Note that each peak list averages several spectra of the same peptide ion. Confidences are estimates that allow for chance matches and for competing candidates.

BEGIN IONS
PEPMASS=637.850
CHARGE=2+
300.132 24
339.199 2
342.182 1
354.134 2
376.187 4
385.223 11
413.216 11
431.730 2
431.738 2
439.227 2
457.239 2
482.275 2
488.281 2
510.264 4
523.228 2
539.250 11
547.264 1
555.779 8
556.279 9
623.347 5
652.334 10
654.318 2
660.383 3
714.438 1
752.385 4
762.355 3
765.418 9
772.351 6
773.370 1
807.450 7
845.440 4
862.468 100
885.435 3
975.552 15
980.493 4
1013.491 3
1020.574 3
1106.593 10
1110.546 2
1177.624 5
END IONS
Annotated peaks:
376.19	y4
539.25	y5 +Y
652.33	y6 +L
765.42	y7 +L
862.47	y8 +P
431.74	y8^2+
975.55	y9 +L
488.28	y9^2+
1106.59	y10 +M
1177.62	y11 +A
300.13	b3 +PAM
413.22	b4 +L
510.26	b5 +P
623.35	b6 +L
845.44	y8-NH3
385.22	a4
482.28	a5
342.18	int(MLP)
Sequence: PAMLPLLYGSGR
Reliability: 99%
Other possibilities: none found
Share of listed intensity explained: 76% | Bonds covered: 8 of 11 | Residues whose order the peaks leave open: G9-R12

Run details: This sample is of Zea mays origin. Fragmentation method: CID.